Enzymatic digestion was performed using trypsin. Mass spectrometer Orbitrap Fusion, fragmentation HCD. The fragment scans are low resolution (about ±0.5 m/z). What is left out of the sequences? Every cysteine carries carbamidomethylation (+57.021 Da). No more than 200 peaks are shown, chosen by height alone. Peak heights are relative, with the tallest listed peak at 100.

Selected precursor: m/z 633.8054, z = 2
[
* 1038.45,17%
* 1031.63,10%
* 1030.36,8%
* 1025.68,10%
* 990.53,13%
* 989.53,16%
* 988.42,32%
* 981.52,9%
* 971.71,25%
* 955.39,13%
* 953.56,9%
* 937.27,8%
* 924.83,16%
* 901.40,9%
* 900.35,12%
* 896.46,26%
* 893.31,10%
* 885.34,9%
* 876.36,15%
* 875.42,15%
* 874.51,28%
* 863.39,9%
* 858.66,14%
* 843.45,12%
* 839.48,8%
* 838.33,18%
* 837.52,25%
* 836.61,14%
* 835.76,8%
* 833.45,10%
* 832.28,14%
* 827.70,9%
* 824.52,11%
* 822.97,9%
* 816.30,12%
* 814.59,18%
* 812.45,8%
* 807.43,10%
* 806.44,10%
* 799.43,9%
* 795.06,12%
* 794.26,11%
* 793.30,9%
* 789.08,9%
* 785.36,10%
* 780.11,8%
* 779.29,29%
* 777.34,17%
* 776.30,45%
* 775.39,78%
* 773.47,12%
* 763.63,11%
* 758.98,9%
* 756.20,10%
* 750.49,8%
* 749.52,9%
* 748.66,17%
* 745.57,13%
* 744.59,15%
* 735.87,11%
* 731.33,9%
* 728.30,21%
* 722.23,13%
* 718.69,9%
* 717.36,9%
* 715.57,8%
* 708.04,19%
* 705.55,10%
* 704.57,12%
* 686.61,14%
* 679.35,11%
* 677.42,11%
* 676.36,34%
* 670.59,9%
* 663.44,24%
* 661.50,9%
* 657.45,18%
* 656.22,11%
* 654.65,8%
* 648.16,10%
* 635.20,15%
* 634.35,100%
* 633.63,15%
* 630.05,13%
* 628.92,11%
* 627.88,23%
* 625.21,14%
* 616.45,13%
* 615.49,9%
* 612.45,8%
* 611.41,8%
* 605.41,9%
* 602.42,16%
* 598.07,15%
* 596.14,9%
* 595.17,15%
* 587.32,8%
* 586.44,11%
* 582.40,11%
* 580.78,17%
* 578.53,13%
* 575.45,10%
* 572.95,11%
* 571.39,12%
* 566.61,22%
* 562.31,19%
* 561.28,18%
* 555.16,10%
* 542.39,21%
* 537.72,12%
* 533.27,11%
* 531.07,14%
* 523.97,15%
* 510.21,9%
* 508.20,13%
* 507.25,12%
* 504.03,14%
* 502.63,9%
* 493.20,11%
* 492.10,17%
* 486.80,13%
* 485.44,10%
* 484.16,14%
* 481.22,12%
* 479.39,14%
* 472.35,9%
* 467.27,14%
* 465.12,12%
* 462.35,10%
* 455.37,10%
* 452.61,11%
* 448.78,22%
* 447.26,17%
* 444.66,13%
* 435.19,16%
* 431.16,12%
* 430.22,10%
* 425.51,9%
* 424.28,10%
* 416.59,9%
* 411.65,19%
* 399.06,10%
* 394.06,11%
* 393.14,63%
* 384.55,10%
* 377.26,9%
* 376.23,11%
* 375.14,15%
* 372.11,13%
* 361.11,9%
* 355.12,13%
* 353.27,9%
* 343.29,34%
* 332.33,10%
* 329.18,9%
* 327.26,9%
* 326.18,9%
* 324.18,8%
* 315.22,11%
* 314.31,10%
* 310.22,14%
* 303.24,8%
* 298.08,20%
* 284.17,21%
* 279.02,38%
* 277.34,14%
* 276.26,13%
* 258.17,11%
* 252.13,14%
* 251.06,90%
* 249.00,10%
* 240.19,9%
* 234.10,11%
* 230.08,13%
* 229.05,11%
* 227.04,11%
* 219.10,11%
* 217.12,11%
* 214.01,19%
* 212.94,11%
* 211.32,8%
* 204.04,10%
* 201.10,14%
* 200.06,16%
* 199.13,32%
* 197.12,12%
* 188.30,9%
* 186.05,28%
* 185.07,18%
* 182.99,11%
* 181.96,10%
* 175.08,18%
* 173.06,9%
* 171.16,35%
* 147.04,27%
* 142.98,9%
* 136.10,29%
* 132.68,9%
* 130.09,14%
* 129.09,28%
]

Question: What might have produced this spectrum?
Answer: DYNVVDMSPVK
Conf.: high

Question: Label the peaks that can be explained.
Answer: 129.09: y1-H2O+ | 136.10: imm Y | 147.04: y1+ | 251.06: a2+ | 279.02: b2+ | 343.29: y3+ | 375.14: b3-H2O+ | 393.14: b3+ | 394.06: b3+ isotope | 430.22: y4+ | 492.10: b4+ | 561.28: y5+ | 676.36: y6+ | 677.42: y6+ isotope | 775.39: y7+ | 776.30: y7+ isotope | 874.51: y8+ | 875.42: y8+ isotope | 988.42: y9+ | 989.53: y9+ isotope

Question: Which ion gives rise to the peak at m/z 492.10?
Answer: What appears at m/z 492.10 is b4+, namely the first 4 residues (DYNV), charge 1+.

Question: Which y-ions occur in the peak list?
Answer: y1, y3, y4, y5, y6, y7, y8 and y9.

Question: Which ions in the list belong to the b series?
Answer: b2, b3 and b4.

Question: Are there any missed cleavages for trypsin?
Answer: None were missed.